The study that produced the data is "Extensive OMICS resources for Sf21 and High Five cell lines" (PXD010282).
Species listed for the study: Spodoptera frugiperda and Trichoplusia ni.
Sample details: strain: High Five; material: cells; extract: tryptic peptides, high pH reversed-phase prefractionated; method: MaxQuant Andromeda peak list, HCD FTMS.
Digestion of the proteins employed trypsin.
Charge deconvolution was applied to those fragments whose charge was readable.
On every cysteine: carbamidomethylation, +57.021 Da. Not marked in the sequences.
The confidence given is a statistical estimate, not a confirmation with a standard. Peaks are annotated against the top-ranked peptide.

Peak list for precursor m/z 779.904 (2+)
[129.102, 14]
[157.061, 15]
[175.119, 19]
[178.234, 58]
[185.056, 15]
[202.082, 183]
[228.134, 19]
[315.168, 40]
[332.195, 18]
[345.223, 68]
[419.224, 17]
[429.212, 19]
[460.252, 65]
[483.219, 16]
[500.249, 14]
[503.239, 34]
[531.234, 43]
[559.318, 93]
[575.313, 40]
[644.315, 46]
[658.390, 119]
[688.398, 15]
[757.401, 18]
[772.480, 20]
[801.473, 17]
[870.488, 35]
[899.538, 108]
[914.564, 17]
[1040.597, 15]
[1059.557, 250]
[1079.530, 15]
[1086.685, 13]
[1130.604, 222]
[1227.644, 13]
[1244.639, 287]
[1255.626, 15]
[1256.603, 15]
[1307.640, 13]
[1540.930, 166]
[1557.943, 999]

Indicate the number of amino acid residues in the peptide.
Residues: 14.

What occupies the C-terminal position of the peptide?
Arginine (R)

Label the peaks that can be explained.
175.119 [y1], 345.223 [y3], 460.252 [y4], 559.318 [y5], 658.390 [y6], 899.538 [y8], 1059.557 [y9], 1130.604 [y10], 1244.639 [y11], 202.082 [b2], 315.168 [b3], 429.212 [b4], 500.249 [b5], 185.056 [b2-NH3], 483.219 [b5-NH3], 228.134 [int NI]

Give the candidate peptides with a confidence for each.
1) SNINACQLVVDAVR (confident)